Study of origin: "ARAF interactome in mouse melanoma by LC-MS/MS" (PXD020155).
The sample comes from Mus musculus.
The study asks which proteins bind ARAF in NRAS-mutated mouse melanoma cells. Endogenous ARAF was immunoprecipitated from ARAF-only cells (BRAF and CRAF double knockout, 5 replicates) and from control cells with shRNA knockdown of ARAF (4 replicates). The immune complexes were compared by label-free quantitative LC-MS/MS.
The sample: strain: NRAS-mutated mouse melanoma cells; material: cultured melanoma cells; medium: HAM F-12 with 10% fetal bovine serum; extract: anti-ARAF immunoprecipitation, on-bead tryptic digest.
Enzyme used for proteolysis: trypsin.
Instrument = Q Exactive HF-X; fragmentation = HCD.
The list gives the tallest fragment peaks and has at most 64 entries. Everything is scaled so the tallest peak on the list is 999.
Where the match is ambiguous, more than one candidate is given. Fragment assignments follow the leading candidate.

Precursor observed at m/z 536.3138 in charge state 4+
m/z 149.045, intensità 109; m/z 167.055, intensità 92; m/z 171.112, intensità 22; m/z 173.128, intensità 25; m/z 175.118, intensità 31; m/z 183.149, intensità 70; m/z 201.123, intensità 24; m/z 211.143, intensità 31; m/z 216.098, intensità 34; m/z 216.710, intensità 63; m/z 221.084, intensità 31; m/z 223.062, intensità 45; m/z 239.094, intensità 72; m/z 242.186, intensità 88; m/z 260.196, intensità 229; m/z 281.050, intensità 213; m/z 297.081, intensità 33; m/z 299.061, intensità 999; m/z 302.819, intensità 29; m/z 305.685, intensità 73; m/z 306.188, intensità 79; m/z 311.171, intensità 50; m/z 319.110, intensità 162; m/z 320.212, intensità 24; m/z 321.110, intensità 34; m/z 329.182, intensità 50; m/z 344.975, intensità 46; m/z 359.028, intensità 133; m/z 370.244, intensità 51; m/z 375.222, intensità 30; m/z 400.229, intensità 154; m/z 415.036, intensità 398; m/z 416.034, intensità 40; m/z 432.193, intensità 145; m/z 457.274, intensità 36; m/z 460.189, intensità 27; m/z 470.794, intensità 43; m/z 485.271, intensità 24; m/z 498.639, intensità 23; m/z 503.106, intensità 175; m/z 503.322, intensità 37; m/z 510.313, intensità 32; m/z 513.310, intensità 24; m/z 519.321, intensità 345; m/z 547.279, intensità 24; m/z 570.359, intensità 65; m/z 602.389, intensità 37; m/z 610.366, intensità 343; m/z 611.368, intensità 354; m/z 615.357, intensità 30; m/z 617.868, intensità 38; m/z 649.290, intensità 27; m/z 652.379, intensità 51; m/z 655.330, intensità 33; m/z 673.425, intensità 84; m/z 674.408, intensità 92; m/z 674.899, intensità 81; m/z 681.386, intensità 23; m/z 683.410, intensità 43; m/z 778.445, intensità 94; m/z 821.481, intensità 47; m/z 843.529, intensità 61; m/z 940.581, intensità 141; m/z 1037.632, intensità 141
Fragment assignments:
| m/z | ion |
|---|---|
| 171.112 | b2 |
| 260.196 | y2 |
| 375.222 | y3 |
| 513.310 | y4-H2O |
| 615.357 | y15+++ |
| 681.386 | b12++ |
Interpretation: GLQFLHTRTPPIIHRDLK - 90%
PTMs: none; Theoretical neutral mass: 2141.2222 Da; Error: +1.8 ppm; Bond coverage: 5 of 17; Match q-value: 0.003; Observed mass: 2141.226 Da
Likely also present: LKQSLPPGLAVKDLK (3+, m/z 536.34): b2 242.186, b3 370.244, b4 457.274, b5 570.359, y5 602.389, y6 673.425, b8 821.481, y8 843.529, y9 940.581, y10 1037.632